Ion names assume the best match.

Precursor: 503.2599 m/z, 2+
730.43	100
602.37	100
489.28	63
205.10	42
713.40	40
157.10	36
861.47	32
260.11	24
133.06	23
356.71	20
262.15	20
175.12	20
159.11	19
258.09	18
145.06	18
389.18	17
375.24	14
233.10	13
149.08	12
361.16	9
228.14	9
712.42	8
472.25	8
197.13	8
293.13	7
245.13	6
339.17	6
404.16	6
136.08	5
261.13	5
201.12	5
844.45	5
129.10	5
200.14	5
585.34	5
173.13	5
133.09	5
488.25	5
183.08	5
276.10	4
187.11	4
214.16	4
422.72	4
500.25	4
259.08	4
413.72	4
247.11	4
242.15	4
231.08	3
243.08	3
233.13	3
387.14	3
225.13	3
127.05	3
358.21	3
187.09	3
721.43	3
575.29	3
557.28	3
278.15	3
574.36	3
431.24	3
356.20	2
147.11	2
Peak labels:
ion	m/z
y1 +R	175.12
y2 +S	262.15
y3 +L	375.24
y4 +N	489.28
y5 +L	602.37
y6 +Q	730.43
y7 +M	861.47
y7^2	431.24
b1 +[+43.0058]-T	145.06
b2 +M	276.10
b3 +Q	404.16
y2-NH3	245.13
y3-NH3	358.21
y4-NH3	472.25
y5-NH3	585.34
y6-H2O	712.42
y6-NH3	713.40
y6-H2O^2	356.71
y7-NH3	844.45
y7-NH3^2	422.72
b2-H2O	258.09
b3-NH3	387.14
LS-CO internal	173.13
LN-CO internal	200.14
LS internal	201.12
QL-CO internal	214.16
LN internal	228.14
QL internal	242.15
MQ internal	260.11
QLN internal	356.20
Candidate: [+43.0058]-TMQLNLSR [very likely, 90%]
Calculated monoisotopic mass: 1004.5073 Da
Mass error: -2.1 ppm
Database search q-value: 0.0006
Precursor neutral mass: 1004.505 Da
Order taken from the database: none

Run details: Peptides were generated by digestion with trypsin. MS instrument: Orbitrap Exploris 480 | fragmentation: HCD.